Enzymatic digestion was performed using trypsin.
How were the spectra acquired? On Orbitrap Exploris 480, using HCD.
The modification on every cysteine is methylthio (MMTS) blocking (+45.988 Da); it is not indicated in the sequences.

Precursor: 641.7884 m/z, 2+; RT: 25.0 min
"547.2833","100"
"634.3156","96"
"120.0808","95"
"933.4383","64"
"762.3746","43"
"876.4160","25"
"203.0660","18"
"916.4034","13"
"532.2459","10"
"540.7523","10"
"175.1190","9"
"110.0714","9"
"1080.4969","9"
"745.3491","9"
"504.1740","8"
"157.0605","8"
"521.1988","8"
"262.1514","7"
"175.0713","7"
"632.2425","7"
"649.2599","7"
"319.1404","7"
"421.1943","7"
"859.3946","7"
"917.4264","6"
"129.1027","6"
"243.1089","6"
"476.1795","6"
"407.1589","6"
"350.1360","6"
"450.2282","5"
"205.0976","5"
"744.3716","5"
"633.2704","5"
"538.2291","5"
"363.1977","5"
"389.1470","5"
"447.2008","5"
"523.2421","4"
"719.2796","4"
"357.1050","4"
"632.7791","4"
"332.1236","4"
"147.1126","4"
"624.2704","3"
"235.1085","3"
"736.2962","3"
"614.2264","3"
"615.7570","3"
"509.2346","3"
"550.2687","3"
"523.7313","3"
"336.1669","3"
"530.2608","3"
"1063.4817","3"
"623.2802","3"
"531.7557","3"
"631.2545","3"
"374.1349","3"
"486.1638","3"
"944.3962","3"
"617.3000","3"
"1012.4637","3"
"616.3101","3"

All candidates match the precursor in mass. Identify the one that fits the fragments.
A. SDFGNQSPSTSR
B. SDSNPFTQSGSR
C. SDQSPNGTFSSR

Option A, SDFGNQSPSTSR. Series b and y, matched ions: 17 for A, 5 for B and 5 for C.

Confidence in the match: 0.99
Explained peaks: 175.1190 is y1, 262.1514 is y2, 363.1977 is y3, 450.2282 is y4, 547.2833 is y5, 634.3156 is y6, 762.3746 is y7, 876.4160 is y8, 933.4383 is y9, 1080.4969 is y10, 540.7523 is y10^2, 203.0660 is b2, 350.1360 is b3, 407.1589 is b4, 521.1988 is b5, 649.2599 is b6, 736.2962 is b7, 530.2608 is y5-NH3, 616.3101 is y6-H2O, 744.3716 is y7-H2O, 745.3491 is y7-NH3, 859.3946 is y8-NH3, 916.4034 is y9-NH3, 1063.4817 is y10-NH3, 531.7557 is y10-H2O^2, 532.2459 is y10-NH3^2, 332.1236 is b3-H2O, 389.1470 is b4-H2O, 504.1740 is b5-NH3, 631.2545 is b6-H2O, 175.0713 is a2, 632.7791 is precursor-H2O^2, 633.2704 is precursor-NH3^2, 205.0976 is internal-FG, 243.1089 is internal-NQ, 319.1404 is internal-FGN, 447.2008 is internal-FGNQ, 120.0808 is Imm-F